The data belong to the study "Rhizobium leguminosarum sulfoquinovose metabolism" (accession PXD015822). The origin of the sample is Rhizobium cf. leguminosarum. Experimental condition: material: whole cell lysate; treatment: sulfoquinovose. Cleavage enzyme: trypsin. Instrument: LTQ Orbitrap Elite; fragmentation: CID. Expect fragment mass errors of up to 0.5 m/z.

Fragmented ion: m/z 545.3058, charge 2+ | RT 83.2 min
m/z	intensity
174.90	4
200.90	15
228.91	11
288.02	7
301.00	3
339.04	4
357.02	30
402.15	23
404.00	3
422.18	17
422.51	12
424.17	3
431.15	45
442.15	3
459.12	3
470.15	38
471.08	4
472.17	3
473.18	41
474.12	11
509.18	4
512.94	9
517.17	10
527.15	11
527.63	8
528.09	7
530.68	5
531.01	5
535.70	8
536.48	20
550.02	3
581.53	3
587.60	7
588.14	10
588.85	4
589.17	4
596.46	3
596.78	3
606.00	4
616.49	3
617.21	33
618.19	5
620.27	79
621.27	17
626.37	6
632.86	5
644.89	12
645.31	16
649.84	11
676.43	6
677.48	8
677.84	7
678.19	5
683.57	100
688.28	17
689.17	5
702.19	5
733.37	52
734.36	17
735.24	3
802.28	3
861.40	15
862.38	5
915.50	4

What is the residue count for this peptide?
9 residues long.

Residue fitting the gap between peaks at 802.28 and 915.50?
The spacing comes out at 113.22. That corresponds to leucine or isoleucine (L/I), residue mass 113.08.

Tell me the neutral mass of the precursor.
Evaluating 2 × (m/z − 1.00728) gives 1088.597 Da.

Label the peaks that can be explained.
y1: 174.90
a2: 200.90
b2: 228.91
y2: 288.02
b3-H2O: 339.04
b3: 357.02
y3: 402.15
y7++: 431.15
a4: 442.15
b4: 470.15
b4 M+1: 471.08
y4: 473.18
y4 M+1: 474.12
p-H2O++: 536.48
b5: 617.21
b5 M+1: 618.19
y5: 620.27
y5 M+1: 621.27
b6: 688.28
b6 M+1: 689.17
y6: 733.37
y6 M+1: 734.36
b7: 802.28
y7: 861.40
y7 M+1: 862.38
b8: 915.50

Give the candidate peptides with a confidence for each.
DLQLFANLR, confident, 99%

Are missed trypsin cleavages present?
None present.

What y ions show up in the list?
y1, y2, y3, y4, y5, y6 and y7.

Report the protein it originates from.
3-isopropylmalate dehydrogenase (leuB, A0A179BKG1, Rhizobium leguminosarum), residues 99 to 107; number of other genes with the same peptide: 1.